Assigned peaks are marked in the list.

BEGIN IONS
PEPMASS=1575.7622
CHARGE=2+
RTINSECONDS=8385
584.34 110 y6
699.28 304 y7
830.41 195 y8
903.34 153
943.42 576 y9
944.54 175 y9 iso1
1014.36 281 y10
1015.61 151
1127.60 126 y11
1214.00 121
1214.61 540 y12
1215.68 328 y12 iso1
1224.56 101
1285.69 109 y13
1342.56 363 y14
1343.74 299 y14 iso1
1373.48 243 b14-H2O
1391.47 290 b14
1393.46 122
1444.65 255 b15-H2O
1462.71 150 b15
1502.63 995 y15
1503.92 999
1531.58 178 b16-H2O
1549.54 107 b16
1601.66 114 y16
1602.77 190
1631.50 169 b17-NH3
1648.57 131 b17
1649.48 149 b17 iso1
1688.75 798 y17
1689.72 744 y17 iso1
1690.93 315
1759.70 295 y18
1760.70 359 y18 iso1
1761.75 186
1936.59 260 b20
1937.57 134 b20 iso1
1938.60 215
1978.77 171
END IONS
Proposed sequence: VVSEITESN(-nh3)GSSSMASVC(cam)GASLALMDAGVPIK
Confidence: very low, 30%
Other contenders: something unlisted [medium, 70%]
Neutral mass: 3149.510 Da

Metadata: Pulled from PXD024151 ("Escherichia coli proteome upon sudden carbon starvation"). Material from Escherichia coli was analysed. The peptides come from proteins digested with trypsin. Fragmentation: CID; instrument: LTQ Orbitrap Elite. Fragment masses are of low resolution, good to about 0.5 m/z.